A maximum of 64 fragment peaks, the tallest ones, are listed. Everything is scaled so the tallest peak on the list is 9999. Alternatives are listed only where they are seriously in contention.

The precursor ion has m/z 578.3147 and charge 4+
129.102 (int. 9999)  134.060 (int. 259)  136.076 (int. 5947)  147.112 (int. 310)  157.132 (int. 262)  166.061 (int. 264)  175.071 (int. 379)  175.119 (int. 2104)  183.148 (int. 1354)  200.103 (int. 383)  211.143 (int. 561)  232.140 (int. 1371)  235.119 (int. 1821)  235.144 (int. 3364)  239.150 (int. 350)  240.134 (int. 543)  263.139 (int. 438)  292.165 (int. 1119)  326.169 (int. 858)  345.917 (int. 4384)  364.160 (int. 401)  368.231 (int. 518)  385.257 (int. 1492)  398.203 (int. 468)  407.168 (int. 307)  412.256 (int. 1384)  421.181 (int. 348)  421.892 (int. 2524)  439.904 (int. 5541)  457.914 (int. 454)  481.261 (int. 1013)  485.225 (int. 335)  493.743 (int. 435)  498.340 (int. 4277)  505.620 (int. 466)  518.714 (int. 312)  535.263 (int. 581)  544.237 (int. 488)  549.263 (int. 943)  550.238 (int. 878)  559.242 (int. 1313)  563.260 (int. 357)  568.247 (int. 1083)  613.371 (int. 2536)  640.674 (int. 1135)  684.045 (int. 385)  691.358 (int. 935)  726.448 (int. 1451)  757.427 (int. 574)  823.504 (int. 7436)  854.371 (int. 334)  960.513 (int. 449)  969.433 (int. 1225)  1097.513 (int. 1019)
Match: VYKGPDHPHEAQKPLDLPIR, probability 90%
Modifications: none
Chemical formula: C105H164N30O29
Error: +0.7 ppm
Bond coverage: 9 of 19
Protein: Large ribosomal subunit protein uL13c (RPL13, Q9SYL9)
Location: 214-233
Organism: Arabidopsis thaliana
Observed mass: 2309.230 Da
Order taken from the database: V1-Y2, G4-H7, P8-K13, P18-I19
Fragment assignments:
175.119: y1
385.257: y3
498.340: y4
613.371: y5
726.448: y6
823.504: y7
412.256: y7(2+)
757.427: y13(2+)
960.513: y17(2+)
640.674: y17(3+)
263.139: b2
368.231: y3-17
235.144: a2
183.148: int(PL-28)
200.103: int(AQ)
211.143: int(PL)
235.119: int(HP)
292.165: int(YK)
326.169: int(PLD)
364.160: int(PHE)
398.203: int(KGPD)
407.168: int(GPDH)
563.260: int(PHEAQ)
136.076: imm. Y

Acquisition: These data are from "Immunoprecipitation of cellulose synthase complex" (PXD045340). This sample is of Arabidopsis thaliana origin. Cleaved with trypsin. The instrument in this experiment was Q Exactive; ions were fragmented by HCD.